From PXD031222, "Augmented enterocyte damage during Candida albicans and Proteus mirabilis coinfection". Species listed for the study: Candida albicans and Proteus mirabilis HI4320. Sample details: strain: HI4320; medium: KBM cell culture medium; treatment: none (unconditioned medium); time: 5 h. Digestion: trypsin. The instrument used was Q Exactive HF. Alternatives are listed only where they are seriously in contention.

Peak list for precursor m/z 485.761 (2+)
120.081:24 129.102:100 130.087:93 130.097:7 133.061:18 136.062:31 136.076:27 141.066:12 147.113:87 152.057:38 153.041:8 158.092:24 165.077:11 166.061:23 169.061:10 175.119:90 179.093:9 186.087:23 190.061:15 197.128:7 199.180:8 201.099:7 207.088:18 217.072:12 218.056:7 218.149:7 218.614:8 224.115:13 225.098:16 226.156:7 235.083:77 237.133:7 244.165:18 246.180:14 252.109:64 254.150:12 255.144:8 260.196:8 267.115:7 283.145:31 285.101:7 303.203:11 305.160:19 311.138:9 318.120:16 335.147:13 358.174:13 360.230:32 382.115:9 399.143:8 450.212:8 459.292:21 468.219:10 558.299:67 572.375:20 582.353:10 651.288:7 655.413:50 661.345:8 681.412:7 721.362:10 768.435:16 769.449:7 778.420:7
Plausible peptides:
  NHM[Oxidation]LVGGVK | 99%
Modifications: oxidation on M3
Elemental formula: C41H71N13O12S
Bonds covered: 6 of 8
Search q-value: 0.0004
From protein: Dihydroorotase (pyrC, B4EYX5)
Position in protein: 210-218
Taxon: Proteus mirabilis
Observed mass: 969.507 Da
Residues the ladder does not order: N1-H2, V5-G6
Peak labels: 147.11 -> y1, 246.18 -> y2, 303.20 -> y3, 459.29 -> y5, 572.38 -> y6, 252.11 -> b2, 399.14 -> b3, 129.10 -> y1-H2O, 130.09 -> y1-NH3, 655.41 -> y7-CH4SO, 235.08 -> b2-NH3, 335.15 -> b3-CH4SO, 382.12 -> b3-NH3, 651.29 -> b6-NH3, 661.35 -> b7-CH4SO, 224.12 -> a2